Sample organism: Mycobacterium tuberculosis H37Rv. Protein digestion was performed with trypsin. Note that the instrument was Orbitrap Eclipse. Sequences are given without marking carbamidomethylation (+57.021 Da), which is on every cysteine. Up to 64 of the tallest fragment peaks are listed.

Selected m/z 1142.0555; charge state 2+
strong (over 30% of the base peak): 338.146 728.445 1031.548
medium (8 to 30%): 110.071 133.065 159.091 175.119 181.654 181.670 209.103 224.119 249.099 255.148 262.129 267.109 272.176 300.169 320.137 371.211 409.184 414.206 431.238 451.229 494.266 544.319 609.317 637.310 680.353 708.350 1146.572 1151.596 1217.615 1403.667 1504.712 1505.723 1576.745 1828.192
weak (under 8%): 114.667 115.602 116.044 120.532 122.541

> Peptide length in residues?
Number of residues: 22.

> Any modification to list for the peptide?
None.

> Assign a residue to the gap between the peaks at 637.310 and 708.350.
Peak-to-peak difference 71.040; matches alanine (A), residue mass 71.037.

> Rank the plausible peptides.
WLAEHAATGEADSTDALIGAQR - 0.99

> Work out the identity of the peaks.
728.445 → y7
1031.548 → y10
338.146 → internal AEH
110.071 → immonium H
272.176 → a2
1403.667 → y14
431.238 → y4
409.184 → internal AEHA
209.103 → internal HA
544.319 → y5
708.350 → b6
175.119 → y1
637.310 → b5
680.353 → a6
1146.572 → y11
320.137 → internal AEH-H2O
371.211 → b3
1217.615 → y12
414.206 → y4-NH3
267.109 → internal EH
609.317 → y12^2
1504.712 → y15
451.229 → internal LAEH
249.099 → internal EH-H2O
300.169 → b2
159.091 → immonium W

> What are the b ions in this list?
b2, b3, b5 and b6.

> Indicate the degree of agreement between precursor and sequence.
Computed m/z 1142.0536, giving +1.6 ppm error.

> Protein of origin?
Thioredoxin reductase (trxB, P9WHH1), residues 314 to 335.

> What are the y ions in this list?
y1, y4, y5, y7, y10, y11, y12, y14 and y15.